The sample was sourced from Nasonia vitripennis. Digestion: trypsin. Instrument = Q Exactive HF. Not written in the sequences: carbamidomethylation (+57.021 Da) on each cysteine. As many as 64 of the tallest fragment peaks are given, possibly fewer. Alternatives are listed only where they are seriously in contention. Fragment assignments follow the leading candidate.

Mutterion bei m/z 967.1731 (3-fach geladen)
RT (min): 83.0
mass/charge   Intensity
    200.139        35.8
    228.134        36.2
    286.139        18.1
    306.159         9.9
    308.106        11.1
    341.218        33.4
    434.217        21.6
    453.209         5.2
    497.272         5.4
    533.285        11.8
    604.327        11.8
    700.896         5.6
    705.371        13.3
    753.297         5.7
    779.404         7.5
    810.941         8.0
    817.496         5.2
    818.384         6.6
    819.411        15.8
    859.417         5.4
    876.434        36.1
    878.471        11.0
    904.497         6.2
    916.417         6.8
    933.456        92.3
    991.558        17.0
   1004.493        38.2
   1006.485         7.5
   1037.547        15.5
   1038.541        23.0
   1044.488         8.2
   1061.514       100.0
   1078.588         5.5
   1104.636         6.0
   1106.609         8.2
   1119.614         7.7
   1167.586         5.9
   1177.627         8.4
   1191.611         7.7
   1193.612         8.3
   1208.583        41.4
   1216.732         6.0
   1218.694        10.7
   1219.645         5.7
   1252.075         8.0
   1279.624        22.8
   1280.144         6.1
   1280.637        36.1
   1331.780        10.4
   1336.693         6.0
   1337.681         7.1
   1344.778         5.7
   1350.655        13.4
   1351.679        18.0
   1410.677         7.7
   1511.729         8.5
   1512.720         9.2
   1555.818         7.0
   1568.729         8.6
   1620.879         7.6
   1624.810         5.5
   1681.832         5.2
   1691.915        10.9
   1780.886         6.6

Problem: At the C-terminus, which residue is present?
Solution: The residue is arginine (R).

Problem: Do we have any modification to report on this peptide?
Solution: No, there is none to report.

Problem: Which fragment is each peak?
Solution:
y11+	1061.514
y9+	933.456
y12+	1208.583
y10+	1004.493
b2+	228.134
y8+	876.434
a2+	200.139
b3+	341.218
y13+	1279.624
y3+	434.217
y7+	819.411
y14+	1350.655
y6+	705.371
y4+	533.285
y5+	604.327
b17+	1691.915
b12+	1218.694
y2+	306.159
y16+	1568.729
y11-NH3+	1044.488
b16++	810.941
b11+	1119.614
b16+	1620.879
y18+	1780.886
y26++	1280.144
y27++	1336.693
b14-H2O++	700.896
y8-NH3+	859.417
b5-H2O+	497.272

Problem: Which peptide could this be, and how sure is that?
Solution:
  NLISSPLSAHVVLSMAAFGAGGNTAVQMR | confident

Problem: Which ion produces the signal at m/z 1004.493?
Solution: m/z 1004.493 represents y10+, namely the last 10 residues (AGGNTAVQMR), charge 1+.